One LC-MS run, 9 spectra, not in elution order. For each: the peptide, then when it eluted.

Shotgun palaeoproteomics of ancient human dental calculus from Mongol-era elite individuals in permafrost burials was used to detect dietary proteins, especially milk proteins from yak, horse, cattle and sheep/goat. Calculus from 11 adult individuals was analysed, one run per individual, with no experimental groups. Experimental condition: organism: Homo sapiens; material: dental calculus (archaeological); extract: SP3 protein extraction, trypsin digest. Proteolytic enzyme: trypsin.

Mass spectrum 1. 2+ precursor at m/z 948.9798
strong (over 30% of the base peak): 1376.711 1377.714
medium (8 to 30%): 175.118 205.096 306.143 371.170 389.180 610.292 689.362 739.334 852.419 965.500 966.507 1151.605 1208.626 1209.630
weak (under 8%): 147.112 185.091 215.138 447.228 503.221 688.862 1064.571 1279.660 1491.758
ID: GFTTNPAGSVLIEYGNTR
Confidence: secure, 99%
Could also be: none close
Peak annotations:
| m/z | ion |
|---|---|
| 175.118 | y1 |
| 205.096 | b2 |
| 306.143 | b3 |
| 389.180 | b4-H2O |
| 447.228 | y4 |
| 503.221 | b5-H2O |
| 610.292 | y5 |
| 688.862 | y13 2+ |
| 739.334 | y6 |
| 852.419 | y7 |
| 965.500 | y8 |
| 966.507 | y8 M+1 |
| 1064.571 | y9 |
| 1151.605 | y10 |
| 1208.626 | y11 |
| 1209.630 | y11 M+1 |
| 1279.660 | y12 |
| 1376.711 | y13 |
| 1377.714 | y13 M+1 |
tR = 56.6 min

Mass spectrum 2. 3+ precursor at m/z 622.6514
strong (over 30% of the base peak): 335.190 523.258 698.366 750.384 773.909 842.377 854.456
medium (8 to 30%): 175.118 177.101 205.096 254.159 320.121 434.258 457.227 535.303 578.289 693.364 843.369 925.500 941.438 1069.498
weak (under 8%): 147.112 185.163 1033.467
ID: FGDPRPGDVAGVYTVSTK
Confidence: secure, 99%
Could also be: none close
Peak annotations:
| m/z | ion |
|---|---|
| 147.112 | y1 |
| 177.101 | a2 |
| 205.096 | b2 |
| 254.159 | internal PR |
| 320.121 | b3 |
| 335.190 | y3 |
| 434.258 | y4 |
| 523.258 | internal PRPGD |
| 535.303 | y5 |
| 698.366 | y6 |
| 773.909 | y15 2+ |
| 842.377 | b8 |
| 854.456 | y8 |
| 925.500 | y9 |
| 941.438 | b9 |
| 1069.498 | b11 |
tR = 39.2 min

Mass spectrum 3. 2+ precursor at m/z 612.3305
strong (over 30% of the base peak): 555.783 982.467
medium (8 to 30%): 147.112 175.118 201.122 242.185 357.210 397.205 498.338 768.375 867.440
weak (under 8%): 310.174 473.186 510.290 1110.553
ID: IKDVEELSYK
Confidence: secure, 99%
Could also be: none close
Peak annotations:
| m/z | ion |
|---|---|
| 147.112 | y1 |
| 201.122 | internal LS |
| 242.185 | b2 |
| 310.174 | y2 |
| 357.210 | b3 |
| 397.205 | y3 |
| 473.186 | internal DVEE |
| 510.290 | y4 |
| 555.783 | y9 2+ |
| 768.375 | y6 |
| 867.440 | y7 |
| 982.467 | y8 |
| 1110.553 | y9 |
tR = 26.0 min

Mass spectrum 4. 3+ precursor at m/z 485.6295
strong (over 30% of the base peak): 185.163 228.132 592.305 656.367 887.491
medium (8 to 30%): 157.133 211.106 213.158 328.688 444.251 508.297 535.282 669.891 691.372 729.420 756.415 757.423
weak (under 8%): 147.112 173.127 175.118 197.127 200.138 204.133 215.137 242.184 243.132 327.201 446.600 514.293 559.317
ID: VQVIKPVVGPSFGK
Confidence: secure, 99%
Could also be: none close
Peak annotations:
| m/z | ion |
|---|---|
| 147.112 | y1 |
| 185.163 | internal VI-CO |
| 197.127 | internal PV |
| 200.138 | a2 |
| 204.133 | y2 |
| 211.106 | b2-NH3 |
| 213.158 | internal VI |
| 228.132 | b2 |
| 242.184 | internal IK |
| 327.201 | b3 |
| 444.251 | y9 2+ |
| 508.297 | y10 2+ |
| 535.282 | y5 |
| 592.305 | y6 |
| 669.891 | y13-NH3 2+ |
| 691.372 | y7 |
| 887.491 | y9 |
tR = 42.2 min

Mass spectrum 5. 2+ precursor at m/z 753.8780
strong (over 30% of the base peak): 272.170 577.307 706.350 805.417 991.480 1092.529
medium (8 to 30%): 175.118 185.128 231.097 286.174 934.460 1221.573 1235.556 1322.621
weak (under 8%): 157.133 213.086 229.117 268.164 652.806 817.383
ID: IATETGEVEPAFSR
Confidence: secure, 99%
Could also be: none close
Peak annotations:
| m/z | ion |
|---|---|
| 157.133 | a2 |
| 175.118 | y1 |
| 185.128 | b2 |
| 213.086 | internal TE-H2O |
| 229.117 | internal EV |
| 231.097 | internal TE |
| 268.164 | b3-H2O |
| 286.174 | b3 |
| 577.307 | y5 |
| 652.806 | y12-H2O 2+ |
| 706.350 | y6 |
| 805.417 | y7 |
| 934.460 | y8 |
| 991.480 | y9 |
| 1092.529 | y10 |
| 1221.573 | y11 |
| 1322.621 | y12 |
tR = 34.1 min

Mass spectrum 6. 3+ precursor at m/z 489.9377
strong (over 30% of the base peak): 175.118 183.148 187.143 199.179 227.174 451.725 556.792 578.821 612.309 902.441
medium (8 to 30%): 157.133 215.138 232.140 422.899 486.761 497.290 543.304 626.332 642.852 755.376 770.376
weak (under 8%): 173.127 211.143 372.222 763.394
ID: LLEPIFEEHKGR
Confidence: secure, 99%
Could also be: none close
Peak annotations:
| m/z | ion |
|---|---|
| 175.118 | y1 |
| 183.148 | internal PI-CO |
| 199.179 | a2 |
| 211.143 | internal PI |
| 227.174 | b2 |
| 232.140 | y2 |
| 451.725 | y7 2+ |
| 497.290 | y4 |
| 556.792 | y9 2+ |
| 612.309 | y10-H2O 2+ |
| 626.332 | y5 |
| 755.376 | y6 |
| 902.441 | y7 |
tR = 36.9 min

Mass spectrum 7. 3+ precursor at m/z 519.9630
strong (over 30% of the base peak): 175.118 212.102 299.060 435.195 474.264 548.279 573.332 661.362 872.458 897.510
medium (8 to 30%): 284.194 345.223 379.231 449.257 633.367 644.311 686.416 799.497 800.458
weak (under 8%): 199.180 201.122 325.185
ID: RYDLIPNLVEVAR
Confidence: secure, 99%
Could also be: none close
Peak annotations:
| m/z | ion |
|---|---|
| 175.118 | y1 |
| 212.102 | internal PN |
| 325.185 | internal IPN |
| 345.223 | y3 |
| 435.195 | b3 |
| 449.257 | y8 2+ |
| 474.264 | y4 |
| 548.279 | b4 |
| 573.332 | y5 |
| 633.367 | a5 |
| 661.362 | b5 |
| 686.416 | y6 |
| 800.458 | y7 |
| 872.458 | b7 |
| 897.510 | y8 |
tR = 62.2 min

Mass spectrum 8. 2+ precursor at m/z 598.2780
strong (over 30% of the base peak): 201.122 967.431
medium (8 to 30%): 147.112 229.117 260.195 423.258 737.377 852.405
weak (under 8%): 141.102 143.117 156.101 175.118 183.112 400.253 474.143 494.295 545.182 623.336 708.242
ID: DLDDNEAYLK
Confidence: secure, 99%
Could also be: none close
Peak annotations:
| m/z | ion |
|---|---|
| 147.112 | y1 |
| 201.122 | a2 |
| 229.117 | b2 |
| 260.195 | y2 |
| 423.258 | y3 |
| 474.143 | internal DDNE |
| 494.295 | y4 |
| 623.336 | y5 |
| 737.377 | y6 |
| 852.405 | y7 |
| 967.431 | y8 |
tR = 32.3 min

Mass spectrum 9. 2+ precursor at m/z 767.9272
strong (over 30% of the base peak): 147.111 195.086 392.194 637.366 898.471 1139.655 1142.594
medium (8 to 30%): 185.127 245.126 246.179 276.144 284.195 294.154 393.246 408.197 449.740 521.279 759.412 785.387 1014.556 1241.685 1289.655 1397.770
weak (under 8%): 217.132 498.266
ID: HGVNLTYLPFFVK
Confidence: secure, 99%
Could also be: none close
Peak annotations:
| m/z | ion |
|---|---|
| 147.111 | y1 |
| 195.086 | b2 |
| 217.132 | internal PF-CO |
| 245.126 | internal PF |
| 246.179 | y2 |
| 276.144 | b3-H2O |
| 294.154 | b3 |
| 392.194 | internal PFF |
| 393.246 | y3 |
| 408.197 | b4 |
| 449.740 | b8 2+ |
| 498.266 | b9 2+ |
| 521.279 | b5 |
| 637.366 | y5 |
| 759.412 | precursor-NH3 2+ |
| 785.387 | b7 |
| 898.471 | b8 |
| 1014.556 | y8 |
| 1142.594 | b10 |
| 1241.685 | y10 |
| 1289.655 | b11 |
| 1397.770 | y12 |
tR = 66.3 min